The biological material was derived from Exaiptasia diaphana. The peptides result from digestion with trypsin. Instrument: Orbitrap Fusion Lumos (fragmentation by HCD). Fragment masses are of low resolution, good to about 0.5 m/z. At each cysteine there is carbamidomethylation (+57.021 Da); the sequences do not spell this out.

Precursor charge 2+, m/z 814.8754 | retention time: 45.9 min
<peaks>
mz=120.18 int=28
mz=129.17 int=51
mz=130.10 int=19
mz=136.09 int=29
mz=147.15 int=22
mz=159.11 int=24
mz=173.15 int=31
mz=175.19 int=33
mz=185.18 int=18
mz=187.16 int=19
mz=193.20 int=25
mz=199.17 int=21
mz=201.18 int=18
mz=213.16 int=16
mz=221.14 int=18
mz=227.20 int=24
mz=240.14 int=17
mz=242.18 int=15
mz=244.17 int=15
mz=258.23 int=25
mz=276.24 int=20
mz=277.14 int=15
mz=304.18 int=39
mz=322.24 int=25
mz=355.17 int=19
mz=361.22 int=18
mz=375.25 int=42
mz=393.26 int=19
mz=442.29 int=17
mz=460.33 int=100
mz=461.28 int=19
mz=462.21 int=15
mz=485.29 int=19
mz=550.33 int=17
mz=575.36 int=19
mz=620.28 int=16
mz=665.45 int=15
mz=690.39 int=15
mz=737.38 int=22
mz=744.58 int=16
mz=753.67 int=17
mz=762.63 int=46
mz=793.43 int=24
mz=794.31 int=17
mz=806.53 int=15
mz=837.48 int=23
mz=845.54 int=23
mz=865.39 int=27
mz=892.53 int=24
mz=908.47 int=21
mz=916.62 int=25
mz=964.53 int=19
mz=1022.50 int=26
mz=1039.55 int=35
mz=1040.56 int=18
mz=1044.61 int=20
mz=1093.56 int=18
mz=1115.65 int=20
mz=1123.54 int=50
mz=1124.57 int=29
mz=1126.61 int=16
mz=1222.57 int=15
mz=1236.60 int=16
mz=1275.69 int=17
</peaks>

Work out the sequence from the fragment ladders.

The precursor ion at m/z 814.8754 carries charge 2+, so its neutral mass is 1627.736 Da.

y fragments, read from the C-terminus, starting with one water and one proton (19.018):
y1 147.15: +128.13 = K/Q
y2 276.24: +129.09 = E
y4 460.33: +184.09 = a mass that would fit A + L/I, or P + S
y5 575.36: +115.03 = D
y6 690.39: +115.03 = D
y7 837.48: +147.09 = F
y8 908.47: +70.99 = A
y9 1022.50: +114.03 = N
y10 1123.54: +101.04 = T
y11 1236.60: +113.06 = L/I
Between the last y ion and the whole peptide (MH+): 392.14 = an unresolved gap

b series, N-terminal end first, starting from the mass of a proton (1.007):
b2 221.14: +220.13 = a mass that would fit G + Y
b3 322.24: +101.10 = T
b4 393.26: +71.02 = A

From these steps alone: {220.13}TALTNAFDD{184.09}E(K/Q). L = Leu or Ile.

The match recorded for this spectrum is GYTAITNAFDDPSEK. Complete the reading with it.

220.13 = GY (calculated 220.085)
184.09 = PS (calculated 184.085)
Calculated mass 1627.737 Da; observed 1627.736 Da.

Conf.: 99%
Assigned peaks:
120.18,imm F
129.17,y1-H2O
136.09,imm Y
147.15,y1
193.20,a2
221.14,b2
258.23,y2-H2O
276.24,y2
304.18,b3-H2O
322.24,b3
375.25,b4-H2O
393.26,b4
442.29,y4-H2O
460.33,y4
461.28,y4 iso1
575.36,y5
690.39,y6
837.48,y7
908.47,y8
1022.50,y9
1123.54,y10
1124.57,y10 iso1
1236.60,y11